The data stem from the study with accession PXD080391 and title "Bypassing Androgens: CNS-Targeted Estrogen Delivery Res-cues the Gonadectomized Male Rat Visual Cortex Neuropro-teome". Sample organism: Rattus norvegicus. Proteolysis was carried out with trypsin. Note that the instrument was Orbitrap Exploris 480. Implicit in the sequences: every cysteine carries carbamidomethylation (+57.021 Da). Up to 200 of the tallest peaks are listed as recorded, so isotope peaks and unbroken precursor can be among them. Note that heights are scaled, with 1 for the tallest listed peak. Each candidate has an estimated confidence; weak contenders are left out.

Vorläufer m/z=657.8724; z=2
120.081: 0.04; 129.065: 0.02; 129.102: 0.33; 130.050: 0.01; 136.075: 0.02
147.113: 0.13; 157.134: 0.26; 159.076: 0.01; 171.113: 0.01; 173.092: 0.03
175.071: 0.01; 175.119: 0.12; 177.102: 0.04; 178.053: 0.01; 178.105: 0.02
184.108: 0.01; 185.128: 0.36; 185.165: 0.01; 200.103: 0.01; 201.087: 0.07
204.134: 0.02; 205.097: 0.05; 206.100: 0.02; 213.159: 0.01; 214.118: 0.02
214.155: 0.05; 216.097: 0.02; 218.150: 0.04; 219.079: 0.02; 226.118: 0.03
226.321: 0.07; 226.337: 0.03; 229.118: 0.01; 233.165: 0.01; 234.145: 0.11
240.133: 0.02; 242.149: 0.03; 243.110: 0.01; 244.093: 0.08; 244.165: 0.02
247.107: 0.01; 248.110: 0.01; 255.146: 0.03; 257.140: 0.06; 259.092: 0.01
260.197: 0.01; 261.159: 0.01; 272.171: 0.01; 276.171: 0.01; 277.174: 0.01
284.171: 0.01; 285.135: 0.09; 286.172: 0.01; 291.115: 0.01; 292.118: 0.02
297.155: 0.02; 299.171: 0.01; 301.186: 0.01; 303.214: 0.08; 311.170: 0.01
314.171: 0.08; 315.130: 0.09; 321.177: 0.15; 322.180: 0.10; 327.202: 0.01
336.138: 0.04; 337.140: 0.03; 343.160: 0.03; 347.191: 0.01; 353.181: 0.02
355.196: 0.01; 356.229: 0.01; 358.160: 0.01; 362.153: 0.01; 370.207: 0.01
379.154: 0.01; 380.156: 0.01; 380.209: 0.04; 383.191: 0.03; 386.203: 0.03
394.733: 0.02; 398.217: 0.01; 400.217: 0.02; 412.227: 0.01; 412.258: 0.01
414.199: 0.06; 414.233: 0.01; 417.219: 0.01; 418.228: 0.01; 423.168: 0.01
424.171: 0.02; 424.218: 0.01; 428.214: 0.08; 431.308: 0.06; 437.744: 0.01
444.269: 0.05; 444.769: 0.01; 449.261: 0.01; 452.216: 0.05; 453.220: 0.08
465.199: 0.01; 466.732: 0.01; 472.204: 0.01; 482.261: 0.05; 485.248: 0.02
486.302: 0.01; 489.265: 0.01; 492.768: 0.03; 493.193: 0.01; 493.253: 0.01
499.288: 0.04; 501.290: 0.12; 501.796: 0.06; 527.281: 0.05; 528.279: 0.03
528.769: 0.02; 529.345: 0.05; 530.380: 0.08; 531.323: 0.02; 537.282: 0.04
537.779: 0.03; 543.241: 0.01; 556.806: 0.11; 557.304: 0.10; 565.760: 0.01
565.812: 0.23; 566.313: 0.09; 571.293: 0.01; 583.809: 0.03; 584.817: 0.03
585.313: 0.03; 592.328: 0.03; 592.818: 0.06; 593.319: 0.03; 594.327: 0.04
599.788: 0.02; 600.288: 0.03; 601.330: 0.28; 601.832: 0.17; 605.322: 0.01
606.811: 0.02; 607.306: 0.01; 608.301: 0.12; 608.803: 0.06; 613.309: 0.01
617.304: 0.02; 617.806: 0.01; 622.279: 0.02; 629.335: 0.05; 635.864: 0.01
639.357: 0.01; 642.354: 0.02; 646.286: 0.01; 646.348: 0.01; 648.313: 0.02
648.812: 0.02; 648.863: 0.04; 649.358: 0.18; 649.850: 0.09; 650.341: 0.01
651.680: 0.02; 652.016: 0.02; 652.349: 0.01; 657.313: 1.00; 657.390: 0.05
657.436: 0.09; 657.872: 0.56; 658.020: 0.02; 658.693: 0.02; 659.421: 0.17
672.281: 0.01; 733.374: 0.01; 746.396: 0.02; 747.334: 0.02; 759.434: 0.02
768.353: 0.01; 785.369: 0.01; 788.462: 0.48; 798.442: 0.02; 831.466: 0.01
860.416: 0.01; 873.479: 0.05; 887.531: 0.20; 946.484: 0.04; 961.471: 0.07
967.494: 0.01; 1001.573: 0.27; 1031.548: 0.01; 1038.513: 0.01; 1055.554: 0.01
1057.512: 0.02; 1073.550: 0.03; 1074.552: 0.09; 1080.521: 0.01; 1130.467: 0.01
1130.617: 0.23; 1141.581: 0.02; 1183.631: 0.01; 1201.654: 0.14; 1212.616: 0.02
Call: IAENVEEVKRK (99%)
Mods: none
Calculated monoisotopic mass: 1313.7303 Da
Mass error: -0.1 ppm
Backbone bonds with an ion: 9 of 10
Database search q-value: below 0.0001
Protein: Syntaxin-1A (Stx1a, P32851)
Neutral mass: 1313.730 Da
Order not shown by the fragments: none
Assignments:
147.113 y1
303.214 y2
431.308 y3
530.380 y4
788.462 y6
394.733 y6²⁺
887.531 y7
444.269 y7²⁺
1001.573 y8
501.290 y8²⁺
1130.617 y9
565.812 y9²⁺
1201.654 y10
601.330 y10²⁺
185.128 b2
314.171 b3
428.214 b4
527.281 b5
785.369 b7
129.102 y1-H2O
556.806 y9-H2O²⁺
592.328 y10-H2O²⁺
592.818 y10-NH3²⁺
157.134 a2
400.217 a4
499.288 a5
648.863 prec-H2O²⁺
649.358 prec-NH3²⁺
657.872 prec²⁺
173.092 int AE-CO
201.087 int AE
214.118 int NV
216.097 int EN-CO
229.118 int VE
244.093 int EN
259.092 int EE
315.130 int AEN
343.160 int ENV
358.160 int VEE
414.199 int AENV
472.204 int ENVE
444.769 y7²⁺ iso1
501.796 y8²⁺ iso1
557.304 y9-H2O²⁺ iso1
566.313 y9²⁺ iso1
593.319 y10-NH3²⁺ iso1
601.832 y10²⁺ iso1
Apparently also in the isolation window: QIQAEKEAAEAK, 2+, precursor 658.35. Ions: y2 218.150, b2 242.149, y3 347.191, b3 370.207, y4 418.228, y5 489.265, y9 946.484